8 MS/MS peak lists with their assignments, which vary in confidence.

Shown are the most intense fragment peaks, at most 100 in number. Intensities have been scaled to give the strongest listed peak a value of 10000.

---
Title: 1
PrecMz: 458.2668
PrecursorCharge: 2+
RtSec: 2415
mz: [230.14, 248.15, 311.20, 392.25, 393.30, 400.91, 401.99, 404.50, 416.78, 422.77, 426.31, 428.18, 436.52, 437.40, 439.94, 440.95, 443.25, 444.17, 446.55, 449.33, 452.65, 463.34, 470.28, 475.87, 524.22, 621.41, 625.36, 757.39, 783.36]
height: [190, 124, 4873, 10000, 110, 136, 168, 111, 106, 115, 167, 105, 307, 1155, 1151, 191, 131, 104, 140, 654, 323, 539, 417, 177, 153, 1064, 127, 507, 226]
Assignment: not identified

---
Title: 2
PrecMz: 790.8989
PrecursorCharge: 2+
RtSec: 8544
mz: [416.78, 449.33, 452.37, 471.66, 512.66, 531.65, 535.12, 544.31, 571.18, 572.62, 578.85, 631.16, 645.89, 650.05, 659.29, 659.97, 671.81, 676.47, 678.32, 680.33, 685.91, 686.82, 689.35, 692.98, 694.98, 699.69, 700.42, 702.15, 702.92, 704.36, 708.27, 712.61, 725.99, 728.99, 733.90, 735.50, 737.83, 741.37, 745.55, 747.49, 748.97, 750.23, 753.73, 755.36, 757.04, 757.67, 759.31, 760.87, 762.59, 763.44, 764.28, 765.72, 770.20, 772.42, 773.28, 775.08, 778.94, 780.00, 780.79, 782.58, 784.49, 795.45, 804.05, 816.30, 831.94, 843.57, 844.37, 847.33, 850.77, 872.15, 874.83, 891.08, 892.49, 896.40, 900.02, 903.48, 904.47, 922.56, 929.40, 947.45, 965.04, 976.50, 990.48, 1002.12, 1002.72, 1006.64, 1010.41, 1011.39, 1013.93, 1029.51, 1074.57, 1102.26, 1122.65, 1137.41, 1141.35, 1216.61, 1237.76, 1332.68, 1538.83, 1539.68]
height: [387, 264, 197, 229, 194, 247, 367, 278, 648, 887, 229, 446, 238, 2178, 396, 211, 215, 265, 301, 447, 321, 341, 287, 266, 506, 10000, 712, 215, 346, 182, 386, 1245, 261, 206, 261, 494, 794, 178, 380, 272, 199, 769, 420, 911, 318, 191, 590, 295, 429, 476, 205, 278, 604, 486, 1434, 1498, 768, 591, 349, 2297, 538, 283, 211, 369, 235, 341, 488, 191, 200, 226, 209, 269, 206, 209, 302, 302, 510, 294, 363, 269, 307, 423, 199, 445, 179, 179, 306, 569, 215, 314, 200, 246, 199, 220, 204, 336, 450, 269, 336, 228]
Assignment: unidentified

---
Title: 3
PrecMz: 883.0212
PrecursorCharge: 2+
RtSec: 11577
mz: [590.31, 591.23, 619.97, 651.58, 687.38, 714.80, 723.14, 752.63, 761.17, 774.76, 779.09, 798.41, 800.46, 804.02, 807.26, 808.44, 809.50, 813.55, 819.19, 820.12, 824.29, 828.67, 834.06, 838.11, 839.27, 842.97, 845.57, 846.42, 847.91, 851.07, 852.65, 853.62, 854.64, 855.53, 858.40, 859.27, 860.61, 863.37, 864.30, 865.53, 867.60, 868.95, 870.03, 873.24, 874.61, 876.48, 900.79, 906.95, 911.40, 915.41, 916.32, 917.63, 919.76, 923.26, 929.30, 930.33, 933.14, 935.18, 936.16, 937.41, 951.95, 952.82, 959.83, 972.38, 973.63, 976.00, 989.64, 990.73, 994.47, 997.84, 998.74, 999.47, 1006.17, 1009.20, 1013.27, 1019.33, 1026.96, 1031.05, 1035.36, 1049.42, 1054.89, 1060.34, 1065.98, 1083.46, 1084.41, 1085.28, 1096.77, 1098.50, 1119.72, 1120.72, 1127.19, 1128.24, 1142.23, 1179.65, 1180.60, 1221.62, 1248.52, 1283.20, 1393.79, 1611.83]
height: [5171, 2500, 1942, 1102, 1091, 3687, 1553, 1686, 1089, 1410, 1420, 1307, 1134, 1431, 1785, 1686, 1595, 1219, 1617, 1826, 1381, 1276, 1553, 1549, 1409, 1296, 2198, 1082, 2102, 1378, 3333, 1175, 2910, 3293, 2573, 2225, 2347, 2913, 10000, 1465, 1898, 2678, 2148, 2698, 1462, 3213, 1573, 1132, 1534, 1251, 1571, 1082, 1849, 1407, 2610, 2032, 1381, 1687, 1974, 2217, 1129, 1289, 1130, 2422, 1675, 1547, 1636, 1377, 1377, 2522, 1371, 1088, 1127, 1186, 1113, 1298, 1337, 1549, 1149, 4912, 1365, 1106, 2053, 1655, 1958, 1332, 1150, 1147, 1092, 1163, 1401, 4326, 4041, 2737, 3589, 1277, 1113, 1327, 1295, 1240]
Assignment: no confident match

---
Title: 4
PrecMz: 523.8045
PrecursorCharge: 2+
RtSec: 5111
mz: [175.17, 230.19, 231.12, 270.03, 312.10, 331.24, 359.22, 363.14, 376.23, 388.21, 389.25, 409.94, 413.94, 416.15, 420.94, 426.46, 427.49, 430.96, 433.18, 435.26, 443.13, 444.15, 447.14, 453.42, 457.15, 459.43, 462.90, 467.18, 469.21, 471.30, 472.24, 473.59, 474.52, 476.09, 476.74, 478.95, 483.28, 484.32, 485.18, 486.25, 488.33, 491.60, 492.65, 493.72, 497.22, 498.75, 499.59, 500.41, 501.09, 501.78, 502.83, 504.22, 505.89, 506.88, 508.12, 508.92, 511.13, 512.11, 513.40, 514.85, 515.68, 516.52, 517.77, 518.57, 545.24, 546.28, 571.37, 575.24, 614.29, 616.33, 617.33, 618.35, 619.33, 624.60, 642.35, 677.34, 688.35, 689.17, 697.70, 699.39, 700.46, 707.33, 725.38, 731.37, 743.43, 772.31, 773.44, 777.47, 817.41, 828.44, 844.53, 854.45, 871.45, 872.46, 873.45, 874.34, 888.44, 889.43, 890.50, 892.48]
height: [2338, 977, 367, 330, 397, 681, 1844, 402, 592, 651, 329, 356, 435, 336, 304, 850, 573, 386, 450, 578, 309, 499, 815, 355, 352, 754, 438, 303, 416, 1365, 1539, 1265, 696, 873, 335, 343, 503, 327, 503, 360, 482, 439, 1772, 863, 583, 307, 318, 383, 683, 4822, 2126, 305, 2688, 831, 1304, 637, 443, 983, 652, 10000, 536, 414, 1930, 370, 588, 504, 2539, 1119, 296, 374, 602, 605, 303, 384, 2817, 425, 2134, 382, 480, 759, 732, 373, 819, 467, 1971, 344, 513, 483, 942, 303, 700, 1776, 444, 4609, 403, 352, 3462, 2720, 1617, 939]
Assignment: [TMT6plex]-EIVATER
Confidence: likely, 80%
Could also be: [TMT6plex]-ELVATER [unlikely, 5%]
Marked peaks for the first candidate:
* 175.17 = y1
* 476.09 = y4
* 575.24 = y5
* 688.35 = y6
* 359.22 = b1
* 472.24 = b2
* 571.37 = b3
* 642.35 = b4
* 743.43 = b5
* 872.46 = b6
* 725.38 = b5-H2O
* 854.45 = b6-H2O
* 331.24 = a1
* 514.85 = prec-H2O++
* 689.17 = y6 isotope
* 873.45 = b6 isotope

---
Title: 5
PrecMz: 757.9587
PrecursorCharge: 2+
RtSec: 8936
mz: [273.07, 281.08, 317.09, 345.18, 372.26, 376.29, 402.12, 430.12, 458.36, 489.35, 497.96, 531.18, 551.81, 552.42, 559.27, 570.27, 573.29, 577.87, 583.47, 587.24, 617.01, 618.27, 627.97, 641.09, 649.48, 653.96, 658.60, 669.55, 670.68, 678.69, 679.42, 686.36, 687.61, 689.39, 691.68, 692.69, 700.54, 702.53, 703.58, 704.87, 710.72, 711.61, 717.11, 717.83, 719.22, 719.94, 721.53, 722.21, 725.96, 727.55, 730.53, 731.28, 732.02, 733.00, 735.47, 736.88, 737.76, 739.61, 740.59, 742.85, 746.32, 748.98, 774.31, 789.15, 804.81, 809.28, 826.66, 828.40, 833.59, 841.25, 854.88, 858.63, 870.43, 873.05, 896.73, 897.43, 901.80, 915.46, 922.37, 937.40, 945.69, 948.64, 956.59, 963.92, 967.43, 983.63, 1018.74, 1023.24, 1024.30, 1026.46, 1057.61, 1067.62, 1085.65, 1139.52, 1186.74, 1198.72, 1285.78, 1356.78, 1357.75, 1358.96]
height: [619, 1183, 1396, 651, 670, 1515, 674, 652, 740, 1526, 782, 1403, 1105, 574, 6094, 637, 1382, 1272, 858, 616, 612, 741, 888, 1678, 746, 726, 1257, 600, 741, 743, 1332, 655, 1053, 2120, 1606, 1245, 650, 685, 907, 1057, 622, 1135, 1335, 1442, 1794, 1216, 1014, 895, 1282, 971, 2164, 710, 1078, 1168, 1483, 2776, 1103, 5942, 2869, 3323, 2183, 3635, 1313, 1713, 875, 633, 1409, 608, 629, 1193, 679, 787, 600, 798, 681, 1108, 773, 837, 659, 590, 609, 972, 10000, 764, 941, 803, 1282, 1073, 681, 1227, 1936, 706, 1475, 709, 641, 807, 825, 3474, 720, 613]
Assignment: no peptide assigned

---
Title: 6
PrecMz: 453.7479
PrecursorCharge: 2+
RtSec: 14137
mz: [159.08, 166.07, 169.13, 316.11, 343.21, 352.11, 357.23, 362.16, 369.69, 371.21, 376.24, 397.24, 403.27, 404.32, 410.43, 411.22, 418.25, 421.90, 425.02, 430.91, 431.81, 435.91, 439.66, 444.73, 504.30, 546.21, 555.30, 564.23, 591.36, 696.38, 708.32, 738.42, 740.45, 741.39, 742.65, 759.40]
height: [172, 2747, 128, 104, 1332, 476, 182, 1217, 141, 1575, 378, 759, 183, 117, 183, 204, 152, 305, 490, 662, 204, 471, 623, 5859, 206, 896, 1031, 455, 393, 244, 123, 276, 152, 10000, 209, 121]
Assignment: no peptide assigned

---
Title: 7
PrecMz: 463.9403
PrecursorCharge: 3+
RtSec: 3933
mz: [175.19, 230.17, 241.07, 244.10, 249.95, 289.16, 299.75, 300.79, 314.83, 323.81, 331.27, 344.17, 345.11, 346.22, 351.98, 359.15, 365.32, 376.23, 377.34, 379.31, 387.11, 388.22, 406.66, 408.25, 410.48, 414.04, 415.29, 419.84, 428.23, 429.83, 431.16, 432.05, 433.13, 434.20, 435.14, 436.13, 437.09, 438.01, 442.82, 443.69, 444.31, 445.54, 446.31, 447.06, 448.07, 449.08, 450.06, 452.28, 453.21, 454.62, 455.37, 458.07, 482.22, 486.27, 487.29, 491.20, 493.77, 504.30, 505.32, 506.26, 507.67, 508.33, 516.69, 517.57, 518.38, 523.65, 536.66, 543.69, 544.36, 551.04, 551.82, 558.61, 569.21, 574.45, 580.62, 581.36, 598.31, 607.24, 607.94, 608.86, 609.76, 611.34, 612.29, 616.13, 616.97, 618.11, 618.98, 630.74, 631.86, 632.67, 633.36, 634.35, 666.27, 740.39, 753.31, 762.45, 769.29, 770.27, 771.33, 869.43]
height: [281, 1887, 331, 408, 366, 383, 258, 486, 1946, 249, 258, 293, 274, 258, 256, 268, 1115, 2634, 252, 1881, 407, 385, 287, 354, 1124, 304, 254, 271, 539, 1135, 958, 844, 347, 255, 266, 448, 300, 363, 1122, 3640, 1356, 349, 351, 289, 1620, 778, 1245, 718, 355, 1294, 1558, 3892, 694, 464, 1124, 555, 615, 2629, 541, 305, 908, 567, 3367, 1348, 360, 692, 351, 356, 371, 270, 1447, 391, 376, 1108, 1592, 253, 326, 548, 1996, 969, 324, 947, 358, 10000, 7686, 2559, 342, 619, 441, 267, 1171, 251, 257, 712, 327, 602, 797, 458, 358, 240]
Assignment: [TMT6plex]-RIEEEQK[TMT6plex]
Confidence: likely, 75%
Marked peaks:
* 376.23 = y1
* 504.30 = y2
* 633.36 = y3
* 762.45 = y4
* 314.83 = b3++
* 379.31 = b4++
* 443.69 = b5++
* 507.67 = b6++
* 487.29 = y2-NH3
* 611.34 = b3-NH3
* 458.07 = prec-H2O+++
* 377.34 = y1 isotope
* 505.32 = y2 isotope
* 612.29 = b3-NH3 isotope
* 634.35 = y3 isotope

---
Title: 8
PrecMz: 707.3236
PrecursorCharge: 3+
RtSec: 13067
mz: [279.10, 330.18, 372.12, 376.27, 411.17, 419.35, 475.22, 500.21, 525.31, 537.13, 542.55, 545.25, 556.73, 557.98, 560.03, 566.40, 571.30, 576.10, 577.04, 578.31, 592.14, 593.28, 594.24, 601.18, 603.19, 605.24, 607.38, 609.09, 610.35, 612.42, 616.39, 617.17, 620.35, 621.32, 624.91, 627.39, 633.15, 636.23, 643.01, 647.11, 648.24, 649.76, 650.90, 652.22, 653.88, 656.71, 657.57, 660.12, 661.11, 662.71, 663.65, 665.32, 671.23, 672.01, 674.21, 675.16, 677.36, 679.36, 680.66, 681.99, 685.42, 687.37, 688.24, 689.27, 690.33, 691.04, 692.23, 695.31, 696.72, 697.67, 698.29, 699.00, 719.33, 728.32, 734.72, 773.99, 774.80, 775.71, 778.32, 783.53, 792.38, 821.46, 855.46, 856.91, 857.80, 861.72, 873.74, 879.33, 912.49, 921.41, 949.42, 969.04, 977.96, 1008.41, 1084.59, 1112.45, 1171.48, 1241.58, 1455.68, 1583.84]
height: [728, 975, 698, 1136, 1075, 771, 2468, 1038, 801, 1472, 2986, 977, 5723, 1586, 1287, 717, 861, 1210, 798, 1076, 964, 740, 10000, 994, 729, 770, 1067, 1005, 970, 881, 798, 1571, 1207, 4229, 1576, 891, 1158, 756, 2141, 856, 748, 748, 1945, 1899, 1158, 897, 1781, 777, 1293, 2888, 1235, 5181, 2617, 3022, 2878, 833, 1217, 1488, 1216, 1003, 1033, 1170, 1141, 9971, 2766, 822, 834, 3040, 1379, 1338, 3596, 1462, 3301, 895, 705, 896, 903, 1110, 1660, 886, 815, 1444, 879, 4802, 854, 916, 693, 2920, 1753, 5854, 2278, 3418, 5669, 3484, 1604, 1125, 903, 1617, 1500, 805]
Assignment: unidentified

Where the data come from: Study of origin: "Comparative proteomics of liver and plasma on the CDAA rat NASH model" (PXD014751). The sample is from Rattus norvegicus. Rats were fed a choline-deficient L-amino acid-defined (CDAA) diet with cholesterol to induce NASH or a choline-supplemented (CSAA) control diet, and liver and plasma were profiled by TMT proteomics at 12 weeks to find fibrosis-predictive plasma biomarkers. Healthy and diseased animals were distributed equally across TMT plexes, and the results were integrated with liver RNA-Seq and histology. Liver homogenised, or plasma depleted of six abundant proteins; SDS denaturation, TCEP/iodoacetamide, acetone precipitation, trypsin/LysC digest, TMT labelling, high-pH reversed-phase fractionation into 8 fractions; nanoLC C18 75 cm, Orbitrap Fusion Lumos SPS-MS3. Conditions of this sample: strain: Han Wistar (RjHan:WI); time: 12 weeks on diet; diet: CDAA and CSAA animals mixed in one TMT plex. Proteins were digested with trypsin. Precursors were fragmented using CID; instrument: Orbitrap Fusion Lumos. MS2 resolution: low (0.5 m/z tolerance).